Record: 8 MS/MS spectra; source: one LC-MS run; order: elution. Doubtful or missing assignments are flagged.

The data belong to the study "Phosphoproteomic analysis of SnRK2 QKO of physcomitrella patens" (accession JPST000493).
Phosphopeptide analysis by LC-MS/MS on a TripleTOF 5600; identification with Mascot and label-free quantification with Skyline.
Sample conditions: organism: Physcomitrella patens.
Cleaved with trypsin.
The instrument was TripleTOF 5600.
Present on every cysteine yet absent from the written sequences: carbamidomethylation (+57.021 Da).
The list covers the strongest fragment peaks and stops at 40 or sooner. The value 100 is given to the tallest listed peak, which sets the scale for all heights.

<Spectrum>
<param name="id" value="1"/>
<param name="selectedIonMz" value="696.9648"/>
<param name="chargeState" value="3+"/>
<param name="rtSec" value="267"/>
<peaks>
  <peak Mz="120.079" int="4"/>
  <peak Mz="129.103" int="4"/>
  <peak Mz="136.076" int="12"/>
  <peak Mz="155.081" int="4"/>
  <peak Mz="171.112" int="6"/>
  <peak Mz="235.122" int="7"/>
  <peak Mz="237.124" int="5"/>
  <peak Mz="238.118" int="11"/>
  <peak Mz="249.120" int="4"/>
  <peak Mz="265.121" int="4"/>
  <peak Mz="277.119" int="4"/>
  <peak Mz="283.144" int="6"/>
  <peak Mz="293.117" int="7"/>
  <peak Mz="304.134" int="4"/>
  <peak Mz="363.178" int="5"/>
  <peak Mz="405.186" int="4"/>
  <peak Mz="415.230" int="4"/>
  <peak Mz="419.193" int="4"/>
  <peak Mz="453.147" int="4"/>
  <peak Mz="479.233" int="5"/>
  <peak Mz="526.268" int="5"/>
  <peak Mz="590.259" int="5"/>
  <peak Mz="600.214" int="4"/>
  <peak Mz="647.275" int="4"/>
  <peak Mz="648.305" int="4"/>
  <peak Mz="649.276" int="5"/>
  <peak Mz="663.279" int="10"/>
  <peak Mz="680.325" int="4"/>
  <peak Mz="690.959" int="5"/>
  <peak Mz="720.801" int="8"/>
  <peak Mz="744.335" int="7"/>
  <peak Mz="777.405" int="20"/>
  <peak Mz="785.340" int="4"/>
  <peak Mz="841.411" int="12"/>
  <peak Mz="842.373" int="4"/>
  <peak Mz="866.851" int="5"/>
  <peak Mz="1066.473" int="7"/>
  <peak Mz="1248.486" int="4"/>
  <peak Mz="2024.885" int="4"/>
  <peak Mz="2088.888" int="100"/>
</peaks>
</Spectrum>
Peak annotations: 479.233 -> y5, 744.335 -> y7 +HQ, 841.411 -> y8 +P, 647.275 -> y11(2+) +YCE, 720.801 -> y12(2+) +F, 785.340 -> y13(2+) +E, 866.851 -> y14(2+) +Y, 663.279 -> y17(3+) +PGT, 649.276 -> b6, 1248.486 -> b10, 129.103 -> y1-18, 277.119 -> y2-17, 405.186 -> y4-17, 415.230 -> y5-64, 590.259 -> y6-17, 1066.473 -> y10-64, 238.118 -> b3-18, 171.112 -> a2, 690.959 -> precursor-18(3+), 2088.888 -> precursor, 363.178 -> internal-PHQ, 419.193 -> internal-PGTY, 453.147 -> internal-YCE, 600.214 -> internal-EFYC, 120.079 -> imm. F, 136.076 -> imm. Y
Match: TPGTYEFYCEPHQGAGM[Oxidation]K
Confidence in the match: fairly high, 90%

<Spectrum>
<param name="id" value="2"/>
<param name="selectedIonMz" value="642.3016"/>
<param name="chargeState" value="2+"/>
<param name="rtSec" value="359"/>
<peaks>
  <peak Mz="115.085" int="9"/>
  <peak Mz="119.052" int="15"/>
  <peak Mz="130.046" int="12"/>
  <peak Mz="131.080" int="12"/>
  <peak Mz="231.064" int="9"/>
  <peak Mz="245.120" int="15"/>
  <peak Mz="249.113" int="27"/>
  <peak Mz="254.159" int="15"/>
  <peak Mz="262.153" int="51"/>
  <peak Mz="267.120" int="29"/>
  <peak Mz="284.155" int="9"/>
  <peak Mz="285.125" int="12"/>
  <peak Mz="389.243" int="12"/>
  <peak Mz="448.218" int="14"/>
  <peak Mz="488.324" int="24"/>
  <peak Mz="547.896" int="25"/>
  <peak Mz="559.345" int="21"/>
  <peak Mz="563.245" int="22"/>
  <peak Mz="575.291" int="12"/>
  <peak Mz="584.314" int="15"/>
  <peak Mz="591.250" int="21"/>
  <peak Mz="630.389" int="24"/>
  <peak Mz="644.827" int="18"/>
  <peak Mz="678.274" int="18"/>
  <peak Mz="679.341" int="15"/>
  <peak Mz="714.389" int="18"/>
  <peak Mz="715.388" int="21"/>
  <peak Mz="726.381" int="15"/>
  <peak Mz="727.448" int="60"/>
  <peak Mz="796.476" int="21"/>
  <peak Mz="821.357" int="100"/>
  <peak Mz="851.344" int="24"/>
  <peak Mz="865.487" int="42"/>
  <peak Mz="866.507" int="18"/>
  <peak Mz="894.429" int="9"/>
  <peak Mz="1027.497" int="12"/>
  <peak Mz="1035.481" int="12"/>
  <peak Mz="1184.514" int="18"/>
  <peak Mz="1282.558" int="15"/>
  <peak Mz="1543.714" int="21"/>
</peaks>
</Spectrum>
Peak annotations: 488.324 -> y4, 630.389 -> y6 +AA, 727.448 -> y7 +P, 894.429 -> y8 +S[Phospho], 796.476 -> y8-98, 131.080 -> a2
Match: ASGSSS[Phospho]PAASLLR
Confidence in the match: medium, 75%
Other possibilities: ASGS[Phospho]SSPAASLLR - very low, 10%

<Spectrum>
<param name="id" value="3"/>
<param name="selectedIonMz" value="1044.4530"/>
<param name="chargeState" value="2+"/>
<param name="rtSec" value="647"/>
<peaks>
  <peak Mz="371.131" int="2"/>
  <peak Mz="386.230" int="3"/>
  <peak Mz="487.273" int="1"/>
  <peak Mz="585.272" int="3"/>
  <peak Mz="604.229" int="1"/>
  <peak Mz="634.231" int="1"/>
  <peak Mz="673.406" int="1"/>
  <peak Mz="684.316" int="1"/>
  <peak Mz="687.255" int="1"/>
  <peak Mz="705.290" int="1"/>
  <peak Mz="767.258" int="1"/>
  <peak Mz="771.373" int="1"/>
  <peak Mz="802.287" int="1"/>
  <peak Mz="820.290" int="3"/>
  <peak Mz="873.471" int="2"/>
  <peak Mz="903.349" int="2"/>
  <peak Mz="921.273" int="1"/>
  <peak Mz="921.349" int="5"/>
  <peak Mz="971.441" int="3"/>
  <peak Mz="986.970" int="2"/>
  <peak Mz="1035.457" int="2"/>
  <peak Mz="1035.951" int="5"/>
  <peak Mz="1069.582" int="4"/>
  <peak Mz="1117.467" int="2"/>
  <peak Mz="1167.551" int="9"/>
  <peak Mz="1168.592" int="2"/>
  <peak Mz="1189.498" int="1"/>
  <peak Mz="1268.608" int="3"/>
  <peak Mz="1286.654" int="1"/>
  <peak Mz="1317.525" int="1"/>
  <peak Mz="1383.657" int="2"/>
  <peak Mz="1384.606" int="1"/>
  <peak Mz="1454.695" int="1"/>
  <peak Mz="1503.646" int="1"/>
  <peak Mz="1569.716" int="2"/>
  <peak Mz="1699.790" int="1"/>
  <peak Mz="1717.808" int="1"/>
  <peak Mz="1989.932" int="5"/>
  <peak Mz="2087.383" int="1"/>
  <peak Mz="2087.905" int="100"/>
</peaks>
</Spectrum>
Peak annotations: 371.131 -> y3 +S[Phospho]GK, 585.272 -> y5 +TL, 771.373 -> y7 +SV, 971.441 -> y9 +AE, 1167.551 -> y11 +PV, 1268.608 -> y12 +T, 1383.657 -> y13 +D, 1454.695 -> y14 +A, 1569.716 -> y15 +D, 634.231 -> b6, 820.290 -> b8 +AD, 921.349 -> b9 +T, 1117.467 -> b11 +PV, 1317.525 -> b13 +AE, 1503.646 -> b15 +SV, 1717.808 -> b17 +TL, 873.471 -> y9-98, 1069.582 -> y11-98, 687.255 -> b7-18, 802.287 -> b8-18, 903.349 -> b9-18, 1699.790 -> b17-18, 1035.457 -> precursor-18(2+), 1035.951 -> precursor-17(2+), 2087.905 -> precursor
Match: TSENSDADTPVAESVTLS[Phospho]GK
Confidence in the match: fairly high, 85%
Other possibilities: TSENSDADTPVAESVT[Phospho]LSGK - very low, 5%

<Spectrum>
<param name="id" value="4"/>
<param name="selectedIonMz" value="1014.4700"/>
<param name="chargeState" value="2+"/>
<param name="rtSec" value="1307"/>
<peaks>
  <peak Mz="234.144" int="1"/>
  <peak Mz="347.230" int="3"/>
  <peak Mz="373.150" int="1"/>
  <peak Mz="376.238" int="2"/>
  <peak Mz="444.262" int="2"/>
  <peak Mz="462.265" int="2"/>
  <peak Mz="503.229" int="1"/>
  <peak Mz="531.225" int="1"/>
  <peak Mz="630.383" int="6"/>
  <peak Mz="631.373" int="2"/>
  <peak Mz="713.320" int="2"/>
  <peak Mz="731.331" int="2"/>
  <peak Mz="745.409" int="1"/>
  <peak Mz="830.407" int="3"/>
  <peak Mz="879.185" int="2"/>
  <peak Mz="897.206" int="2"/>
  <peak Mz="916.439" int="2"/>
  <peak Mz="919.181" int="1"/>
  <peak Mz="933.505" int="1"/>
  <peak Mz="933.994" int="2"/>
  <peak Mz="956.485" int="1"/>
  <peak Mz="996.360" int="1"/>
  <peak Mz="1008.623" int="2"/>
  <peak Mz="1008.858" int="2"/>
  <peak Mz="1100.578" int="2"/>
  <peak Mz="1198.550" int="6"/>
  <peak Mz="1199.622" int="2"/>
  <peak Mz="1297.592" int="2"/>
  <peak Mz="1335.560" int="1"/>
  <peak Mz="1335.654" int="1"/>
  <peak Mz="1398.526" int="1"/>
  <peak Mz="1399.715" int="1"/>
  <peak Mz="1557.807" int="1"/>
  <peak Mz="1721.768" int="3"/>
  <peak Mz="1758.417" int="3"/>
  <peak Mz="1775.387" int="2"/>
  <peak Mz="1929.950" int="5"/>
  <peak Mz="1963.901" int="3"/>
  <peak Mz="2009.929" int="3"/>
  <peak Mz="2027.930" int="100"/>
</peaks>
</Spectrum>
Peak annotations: 234.144 -> y2 +SK, 347.230 -> y3 +L, 630.383 -> y6 +PSV, 745.409 -> y7 +D, 1198.550 -> y11, 1297.592 -> y12 +V, 373.150 -> b3 +M[Oxidation]PQ, 531.225 -> b5 +GT, 731.331 -> b7 +SL, 830.407 -> b8 +V, 1100.578 -> y11-98, 1199.622 -> y12-98, 1399.715 -> y14-98, 1557.807 -> y16-98, 713.320 -> b7-18, 503.229 -> a5, 2027.930 -> precursor
Match: M[Oxidation]PQGTSLVSAQS[Phospho]DPSVLSK
Confidence in the match: low, 60%
Other possibilities: M[Oxidation]PQGTSLVS[Phospho]AQSDPSVLSK - very low, 30%

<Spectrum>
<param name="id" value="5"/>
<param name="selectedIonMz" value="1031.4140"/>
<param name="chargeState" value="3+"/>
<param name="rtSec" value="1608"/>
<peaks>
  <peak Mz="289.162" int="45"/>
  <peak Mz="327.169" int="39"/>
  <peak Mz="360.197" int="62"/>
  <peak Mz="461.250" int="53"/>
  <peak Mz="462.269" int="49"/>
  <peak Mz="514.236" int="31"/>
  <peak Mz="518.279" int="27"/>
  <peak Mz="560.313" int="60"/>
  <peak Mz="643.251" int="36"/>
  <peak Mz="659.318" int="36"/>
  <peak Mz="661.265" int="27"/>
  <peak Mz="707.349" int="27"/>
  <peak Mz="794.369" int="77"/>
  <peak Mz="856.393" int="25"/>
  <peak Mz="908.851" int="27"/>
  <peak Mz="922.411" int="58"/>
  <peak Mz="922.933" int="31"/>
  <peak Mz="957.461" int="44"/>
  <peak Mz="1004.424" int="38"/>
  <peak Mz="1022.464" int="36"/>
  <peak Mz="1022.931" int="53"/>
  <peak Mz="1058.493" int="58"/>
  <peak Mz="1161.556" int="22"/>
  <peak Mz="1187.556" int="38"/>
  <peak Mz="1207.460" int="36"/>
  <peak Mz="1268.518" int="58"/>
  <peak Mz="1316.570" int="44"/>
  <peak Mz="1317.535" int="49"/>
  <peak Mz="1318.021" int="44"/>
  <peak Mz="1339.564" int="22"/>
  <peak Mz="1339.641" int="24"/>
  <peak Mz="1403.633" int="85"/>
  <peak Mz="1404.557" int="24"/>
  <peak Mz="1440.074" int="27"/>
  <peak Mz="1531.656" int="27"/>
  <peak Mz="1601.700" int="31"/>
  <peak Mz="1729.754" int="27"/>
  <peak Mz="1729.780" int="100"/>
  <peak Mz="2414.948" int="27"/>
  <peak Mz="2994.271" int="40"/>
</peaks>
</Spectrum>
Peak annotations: 518.279 -> y4, 1207.460 -> y22(2+), 1317.535 -> y24(2+) +GY, 908.851 -> b17(2+), 1268.518 -> y24-98(2+)
Match: LTDEGYGGLS[Phospho]AGHSDM[Oxidation]EDEENDGVELEK
Confidence in the match: very low, 35%
Other possibilities: LTDEGYGGLSAGHS[Phospho]DM[Oxidation]EDEENDGVELEK - very low, 25%
Likely also present: AFNPTQSEETYSM[Oxidation]VTANR, 2+, precursor 1031.46. Ions: 289.162 -> y2, 360.197 -> y3, 461.250 -> y4, 560.313 -> y5, 659.318 -> b6, 707.349 -> y6, 1058.493 -> y9, 1316.570 -> y11, 1729.780 -> y15

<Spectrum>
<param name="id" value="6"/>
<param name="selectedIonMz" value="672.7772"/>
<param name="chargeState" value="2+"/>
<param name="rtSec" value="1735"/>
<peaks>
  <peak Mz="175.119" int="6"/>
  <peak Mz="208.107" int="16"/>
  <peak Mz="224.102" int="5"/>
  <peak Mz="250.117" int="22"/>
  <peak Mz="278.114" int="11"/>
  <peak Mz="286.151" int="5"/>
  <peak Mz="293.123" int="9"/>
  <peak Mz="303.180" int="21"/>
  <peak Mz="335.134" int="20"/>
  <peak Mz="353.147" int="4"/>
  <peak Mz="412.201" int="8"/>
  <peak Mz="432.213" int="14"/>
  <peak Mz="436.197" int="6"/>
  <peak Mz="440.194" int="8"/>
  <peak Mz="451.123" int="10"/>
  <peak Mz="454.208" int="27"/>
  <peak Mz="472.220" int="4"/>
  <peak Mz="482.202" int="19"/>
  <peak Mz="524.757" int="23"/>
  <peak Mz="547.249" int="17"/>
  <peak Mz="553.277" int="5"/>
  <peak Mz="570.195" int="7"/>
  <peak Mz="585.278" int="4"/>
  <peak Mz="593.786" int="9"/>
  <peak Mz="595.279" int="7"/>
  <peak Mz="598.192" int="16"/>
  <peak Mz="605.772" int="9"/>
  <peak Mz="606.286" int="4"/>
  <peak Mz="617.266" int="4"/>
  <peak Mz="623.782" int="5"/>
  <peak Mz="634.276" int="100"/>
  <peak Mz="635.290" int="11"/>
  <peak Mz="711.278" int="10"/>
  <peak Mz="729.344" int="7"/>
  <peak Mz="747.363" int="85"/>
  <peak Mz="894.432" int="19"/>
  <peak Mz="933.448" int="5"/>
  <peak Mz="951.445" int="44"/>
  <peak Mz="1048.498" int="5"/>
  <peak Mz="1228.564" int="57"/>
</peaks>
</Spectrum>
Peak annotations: 175.119 -> y1 +R, 303.180 -> y2 +Q, 432.213 -> y3 +E, 547.249 -> y4 +D, 634.276 -> y5 +S, 747.363 -> y6 +L, 894.432 -> y7 +F, 951.445 -> y8 +G, 1048.498 -> y9 +P, 524.757 -> y9(2+), 451.123 -> b4, 598.192 -> b5 +F, 711.278 -> b6 +L, 286.151 -> y2-17, 729.344 -> y6-18, 933.448 -> y8-18, 353.147 -> b4-98, 570.195 -> a5, 623.782 -> precursor-98(2+)
Match: [Acetyl]-SS[Phospho]PGFLSDEQR
Confidence in the match: fairly high, 90%
Other possibilities: [Acetyl]-S[Phospho]SPGFLSDEQR - very low, 10%

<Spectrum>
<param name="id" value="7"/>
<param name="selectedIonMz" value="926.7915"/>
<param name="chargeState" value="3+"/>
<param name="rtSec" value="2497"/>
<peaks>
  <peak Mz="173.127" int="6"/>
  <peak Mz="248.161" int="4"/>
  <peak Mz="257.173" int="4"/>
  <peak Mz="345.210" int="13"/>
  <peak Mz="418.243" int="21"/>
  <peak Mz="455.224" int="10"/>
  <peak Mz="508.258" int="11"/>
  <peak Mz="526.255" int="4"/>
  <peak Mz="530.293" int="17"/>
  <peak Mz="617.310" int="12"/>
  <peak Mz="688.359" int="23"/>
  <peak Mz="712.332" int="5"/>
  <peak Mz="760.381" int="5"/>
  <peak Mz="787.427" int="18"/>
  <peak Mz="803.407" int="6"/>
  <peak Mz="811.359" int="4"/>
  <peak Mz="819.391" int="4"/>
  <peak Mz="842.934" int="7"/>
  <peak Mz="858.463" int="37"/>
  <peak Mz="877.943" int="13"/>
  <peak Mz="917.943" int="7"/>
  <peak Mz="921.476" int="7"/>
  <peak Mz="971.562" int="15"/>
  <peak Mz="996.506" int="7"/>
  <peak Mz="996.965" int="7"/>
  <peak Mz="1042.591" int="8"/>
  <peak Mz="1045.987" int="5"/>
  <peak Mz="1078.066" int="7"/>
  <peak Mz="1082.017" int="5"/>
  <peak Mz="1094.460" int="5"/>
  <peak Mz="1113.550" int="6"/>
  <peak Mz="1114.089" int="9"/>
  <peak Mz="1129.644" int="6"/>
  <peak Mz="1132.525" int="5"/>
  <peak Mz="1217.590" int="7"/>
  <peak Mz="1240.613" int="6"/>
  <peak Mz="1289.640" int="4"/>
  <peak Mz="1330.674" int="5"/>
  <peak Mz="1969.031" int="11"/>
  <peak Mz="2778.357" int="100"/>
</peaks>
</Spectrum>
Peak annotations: 248.161 -> y2 +TK, 345.210 -> y3 +P, 530.293 -> y5 +GQ, 688.359 -> y7 +AS, 787.427 -> y8 +V, 858.463 -> y9 +A, 971.562 -> y10 +L, 1042.591 -> y11 +A, 1330.674 -> y14 +NSS, 842.934 -> y18(2+), 1969.031 -> y20 +QR, 1078.066 -> y21(2+) +W, 1289.640 -> y26(2+), 1094.460 -> b10, 1045.987 -> b21(2+), 1217.590 -> b25(2+), 1240.613 -> y26-98(2+), 455.224 -> b6-98, 526.255 -> b7-98, 712.332 -> b8-98, 996.506 -> b10-98, 173.127 -> a2, 2778.357 -> precursor
Match: TVS[Phospho]GGAAWQRPGVTNSSALAVASGQPTK
Confidence in the match: medium, 65%
Other possibilities: T[Phospho]VSGGAAWQRPGVTNSSALAVASGQPTK - very low, 35%

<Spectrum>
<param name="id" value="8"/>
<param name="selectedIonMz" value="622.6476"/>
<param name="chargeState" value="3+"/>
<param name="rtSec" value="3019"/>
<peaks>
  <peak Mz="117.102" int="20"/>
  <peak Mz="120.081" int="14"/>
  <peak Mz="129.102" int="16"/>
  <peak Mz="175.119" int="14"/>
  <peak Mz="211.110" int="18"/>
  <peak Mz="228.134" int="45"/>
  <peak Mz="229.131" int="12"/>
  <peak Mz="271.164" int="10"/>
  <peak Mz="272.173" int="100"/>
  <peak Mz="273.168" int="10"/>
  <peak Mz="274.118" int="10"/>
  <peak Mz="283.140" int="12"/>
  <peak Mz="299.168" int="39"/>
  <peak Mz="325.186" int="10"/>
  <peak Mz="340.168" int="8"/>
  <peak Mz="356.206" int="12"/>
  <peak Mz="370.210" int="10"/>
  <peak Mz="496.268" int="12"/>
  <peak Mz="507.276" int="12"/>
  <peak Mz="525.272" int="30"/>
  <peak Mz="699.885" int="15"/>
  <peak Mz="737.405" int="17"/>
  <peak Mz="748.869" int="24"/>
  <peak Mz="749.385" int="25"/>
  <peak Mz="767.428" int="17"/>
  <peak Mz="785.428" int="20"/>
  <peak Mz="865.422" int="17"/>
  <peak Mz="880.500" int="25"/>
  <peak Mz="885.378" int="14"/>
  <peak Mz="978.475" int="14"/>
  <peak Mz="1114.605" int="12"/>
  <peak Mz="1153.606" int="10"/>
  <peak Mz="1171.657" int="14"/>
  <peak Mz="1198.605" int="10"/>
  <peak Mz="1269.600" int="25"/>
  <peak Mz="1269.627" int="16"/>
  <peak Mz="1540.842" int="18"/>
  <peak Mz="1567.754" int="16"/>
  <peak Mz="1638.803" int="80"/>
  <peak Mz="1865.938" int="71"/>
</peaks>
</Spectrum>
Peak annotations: 175.119 -> y1 +R, 272.173 -> y2 +P, 978.475 -> y9, 1269.600 -> y12 +GSF, 748.869 -> y15(2+) +GGL, 1567.754 -> y16 +A, 1638.803 -> y17 +A, 228.134 -> b2 +VQ, 299.168 -> b3 +A, 370.210 -> b4 +A, 525.272 -> y5-98, 767.428 -> y8-98, 880.500 -> y9-98, 1114.605 -> y11-98, 699.885 -> y15-98(2+), 1540.842 -> y17-98, 211.110 -> b2-17, 1865.938 -> precursor, 120.081 -> imm. F
Match: VQAAGGLGSFLGGKPSS[Phospho]PR
Confidence in the match: fairly high, 85%
Other possibilities: VQAAGGLGSFLGGKPS[Phospho]SPR - very low, 15%